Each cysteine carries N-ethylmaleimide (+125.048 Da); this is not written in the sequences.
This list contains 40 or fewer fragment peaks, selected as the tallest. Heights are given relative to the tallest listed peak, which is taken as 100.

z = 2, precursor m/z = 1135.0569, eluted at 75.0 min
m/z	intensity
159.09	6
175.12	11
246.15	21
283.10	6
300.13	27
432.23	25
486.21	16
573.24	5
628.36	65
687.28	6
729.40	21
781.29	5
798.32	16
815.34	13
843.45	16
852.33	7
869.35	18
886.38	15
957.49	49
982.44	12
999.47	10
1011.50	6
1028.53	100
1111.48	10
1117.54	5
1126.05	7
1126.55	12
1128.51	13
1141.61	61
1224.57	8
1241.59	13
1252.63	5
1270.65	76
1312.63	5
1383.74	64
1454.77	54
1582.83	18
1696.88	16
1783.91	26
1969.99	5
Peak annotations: y_9 1028.53, y_11 1270.65, y_5 628.36, y_12 1383.74, y_10 1141.61, y_13 1454.77, y_8 957.49, b_3 300.13, y_16 1783.91, y_3 432.23, y_6 729.40, y_2 246.15, y_14 1582.83, b_8-NH3 869.35, b_4 486.21, y_7 843.45, b_7-NH3 798.32, y_15 1696.88, b_8 886.38, b_7 815.34, b_10 1128.51, b_11 1241.59, b_9-NH3 982.44, precursor-NH3^2+ 1126.55, y_1 175.12, b_9 999.47, b_10-NH3 1111.48, b_11-NH3 1224.57, precursor-H2O^2+ 1126.05, b_6 687.28, y_9-NH3 1011.50, imm W 159.09, b_3-NH3 283.10, b_5 573.24, y_17 1969.99, b_12 1312.63, y_11-H2O 1252.63
Assignment: NGQWSNQALEIANNTPVWAR (99%)
Molecular formula: C99H149N31O31
Matched intensity: 98%
Bonds covered: 16 of 19
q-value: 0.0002
Order not fixed by the main ion series: N1-Q3, P16-V17

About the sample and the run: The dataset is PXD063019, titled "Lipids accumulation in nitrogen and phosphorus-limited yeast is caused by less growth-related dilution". Organisms in this study: Yarrowia lipolytica and Rhodotorula toruloides. Digestion: trypsin. Fragmentation technique: HCD.